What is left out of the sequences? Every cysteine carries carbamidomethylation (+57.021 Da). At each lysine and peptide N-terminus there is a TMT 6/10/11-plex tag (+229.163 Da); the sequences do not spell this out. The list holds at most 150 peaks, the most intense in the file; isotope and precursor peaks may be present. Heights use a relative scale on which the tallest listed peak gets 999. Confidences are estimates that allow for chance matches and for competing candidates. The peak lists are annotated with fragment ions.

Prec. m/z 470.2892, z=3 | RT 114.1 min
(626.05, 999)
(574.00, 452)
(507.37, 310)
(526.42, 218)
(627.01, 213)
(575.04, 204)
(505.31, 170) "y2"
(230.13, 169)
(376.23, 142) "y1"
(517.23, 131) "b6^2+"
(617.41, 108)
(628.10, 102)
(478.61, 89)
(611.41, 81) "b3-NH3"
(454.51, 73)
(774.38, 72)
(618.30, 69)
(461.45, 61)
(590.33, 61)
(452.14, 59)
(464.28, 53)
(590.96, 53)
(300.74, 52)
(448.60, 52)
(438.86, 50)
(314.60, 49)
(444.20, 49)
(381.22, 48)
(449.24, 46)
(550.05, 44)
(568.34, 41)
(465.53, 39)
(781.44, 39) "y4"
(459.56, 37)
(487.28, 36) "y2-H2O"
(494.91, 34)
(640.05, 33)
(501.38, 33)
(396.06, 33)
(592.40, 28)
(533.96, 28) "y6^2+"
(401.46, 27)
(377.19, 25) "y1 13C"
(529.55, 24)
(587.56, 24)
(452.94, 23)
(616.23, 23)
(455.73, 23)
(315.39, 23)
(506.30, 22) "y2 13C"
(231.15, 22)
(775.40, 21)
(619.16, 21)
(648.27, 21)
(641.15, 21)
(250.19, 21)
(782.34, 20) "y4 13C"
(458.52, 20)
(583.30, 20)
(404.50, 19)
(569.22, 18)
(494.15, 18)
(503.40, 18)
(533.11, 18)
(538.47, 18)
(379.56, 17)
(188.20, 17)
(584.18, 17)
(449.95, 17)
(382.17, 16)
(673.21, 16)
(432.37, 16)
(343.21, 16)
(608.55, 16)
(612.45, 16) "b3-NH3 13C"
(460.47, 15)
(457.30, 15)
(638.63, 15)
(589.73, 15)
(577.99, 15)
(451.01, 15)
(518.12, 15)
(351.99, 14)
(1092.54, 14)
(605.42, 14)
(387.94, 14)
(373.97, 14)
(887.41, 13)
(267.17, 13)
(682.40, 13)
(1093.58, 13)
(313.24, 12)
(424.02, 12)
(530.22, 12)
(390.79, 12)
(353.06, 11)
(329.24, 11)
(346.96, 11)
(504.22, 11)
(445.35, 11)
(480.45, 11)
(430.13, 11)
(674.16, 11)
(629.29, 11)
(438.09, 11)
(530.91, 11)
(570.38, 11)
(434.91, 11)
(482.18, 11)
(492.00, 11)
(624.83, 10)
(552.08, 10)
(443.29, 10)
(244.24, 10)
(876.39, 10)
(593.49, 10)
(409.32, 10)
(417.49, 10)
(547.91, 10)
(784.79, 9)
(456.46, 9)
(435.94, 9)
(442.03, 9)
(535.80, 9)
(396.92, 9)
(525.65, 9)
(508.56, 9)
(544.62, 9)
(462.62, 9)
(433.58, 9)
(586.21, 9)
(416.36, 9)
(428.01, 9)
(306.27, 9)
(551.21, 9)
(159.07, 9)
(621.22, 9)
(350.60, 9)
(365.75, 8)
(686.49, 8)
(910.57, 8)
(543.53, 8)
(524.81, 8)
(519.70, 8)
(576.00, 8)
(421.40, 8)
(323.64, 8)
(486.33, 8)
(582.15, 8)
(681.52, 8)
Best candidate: IREYLEK - 98%
Elemental formula: C59[13C]8H111N13[15N]2O17
Theoretical neutral mass: 1407.8491 Da
Intensity explained: 12%
Backbone bonds with an ion: 4 of 6
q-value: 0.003

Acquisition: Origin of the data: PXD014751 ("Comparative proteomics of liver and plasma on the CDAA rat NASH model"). The sample under study is from Rattus norvegicus. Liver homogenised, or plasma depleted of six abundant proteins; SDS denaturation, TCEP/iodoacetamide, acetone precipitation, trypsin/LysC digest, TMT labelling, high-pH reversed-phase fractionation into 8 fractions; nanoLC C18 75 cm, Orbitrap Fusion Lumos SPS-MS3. Recorded for this sample: strain: Han Wistar (RjHan:WI); time: 12 weeks on diet; diet: CDAA and CSAA animals mixed in one TMT plex. Protein digestion was performed with trypsin. Acquired on Orbitrap Fusion Lumos with CID. Expect fragment mass errors of up to 0.5 m/z.